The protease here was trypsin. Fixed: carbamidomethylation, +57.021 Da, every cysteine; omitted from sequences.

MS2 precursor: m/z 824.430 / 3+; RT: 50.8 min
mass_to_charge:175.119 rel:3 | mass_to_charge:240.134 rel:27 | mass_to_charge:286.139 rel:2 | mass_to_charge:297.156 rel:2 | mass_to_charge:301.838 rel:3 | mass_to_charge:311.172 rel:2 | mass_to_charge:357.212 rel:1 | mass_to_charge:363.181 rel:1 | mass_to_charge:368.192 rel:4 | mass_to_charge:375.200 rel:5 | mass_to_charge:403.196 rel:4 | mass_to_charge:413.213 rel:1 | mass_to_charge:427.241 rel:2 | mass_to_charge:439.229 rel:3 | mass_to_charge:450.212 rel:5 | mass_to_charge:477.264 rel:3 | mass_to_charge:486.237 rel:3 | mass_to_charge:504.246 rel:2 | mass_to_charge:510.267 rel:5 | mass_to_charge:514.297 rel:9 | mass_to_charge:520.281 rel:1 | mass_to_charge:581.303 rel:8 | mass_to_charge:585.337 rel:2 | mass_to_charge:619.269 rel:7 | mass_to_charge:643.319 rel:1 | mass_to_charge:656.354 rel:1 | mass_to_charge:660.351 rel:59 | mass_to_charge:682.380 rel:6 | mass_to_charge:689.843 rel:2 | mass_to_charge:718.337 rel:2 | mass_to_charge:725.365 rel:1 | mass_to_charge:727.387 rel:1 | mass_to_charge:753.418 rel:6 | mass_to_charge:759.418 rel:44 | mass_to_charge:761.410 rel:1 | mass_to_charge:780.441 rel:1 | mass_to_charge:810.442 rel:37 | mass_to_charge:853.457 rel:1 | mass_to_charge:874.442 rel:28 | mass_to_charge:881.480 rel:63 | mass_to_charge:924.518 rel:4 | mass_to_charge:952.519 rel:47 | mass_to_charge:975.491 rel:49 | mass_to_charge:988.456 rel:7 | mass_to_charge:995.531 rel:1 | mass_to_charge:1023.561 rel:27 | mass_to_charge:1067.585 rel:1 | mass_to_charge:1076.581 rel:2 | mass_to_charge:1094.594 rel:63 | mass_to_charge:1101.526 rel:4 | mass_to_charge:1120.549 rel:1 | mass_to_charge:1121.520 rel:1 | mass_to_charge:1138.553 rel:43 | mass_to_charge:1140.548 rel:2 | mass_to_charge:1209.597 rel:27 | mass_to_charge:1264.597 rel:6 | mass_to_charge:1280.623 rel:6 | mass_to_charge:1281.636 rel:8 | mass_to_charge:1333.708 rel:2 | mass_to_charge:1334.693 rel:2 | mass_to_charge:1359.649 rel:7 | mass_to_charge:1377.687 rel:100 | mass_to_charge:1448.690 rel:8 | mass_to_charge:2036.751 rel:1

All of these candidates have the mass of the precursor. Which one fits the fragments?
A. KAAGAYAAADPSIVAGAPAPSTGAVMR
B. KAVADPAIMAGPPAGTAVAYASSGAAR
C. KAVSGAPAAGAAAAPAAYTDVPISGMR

KAVSGAPAAGAAAAPAAYTDVPISGMR, listed as C. The number of matched b and y ions is 1 for A, 1 for B and 20 for C.

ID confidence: 99%
Identified fragments:
175.12  y1
240.13  int. APA
297.16  int. GAPA
311.17  int. APAA
363.18  y3
368.19  int. PAAGA
403.20  int. PAAY
439.23  int. PAAGAA
450.21  y4
486.24  int. PISGM
504.25  int. PAAYT
514.30  b6
619.27  int. PAAYTD
643.32  y6-NH3
660.35  y6
682.38  b8
753.42  b9
759.42  y7
810.44  b10
874.44  y8
881.48  b11
952.52  b12
975.49  y9
1023.56  b13
1076.58  b14-H2O
1094.59  b14
1120.55  y10-H2O
1121.52  y10-NH3
1138.55  y10
1140.55  b26-NH3++
1209.60  y11
1280.62  y12
1281.64  y12 isotope
1333.71  b17
1359.65  y13-H2O
1377.69  y13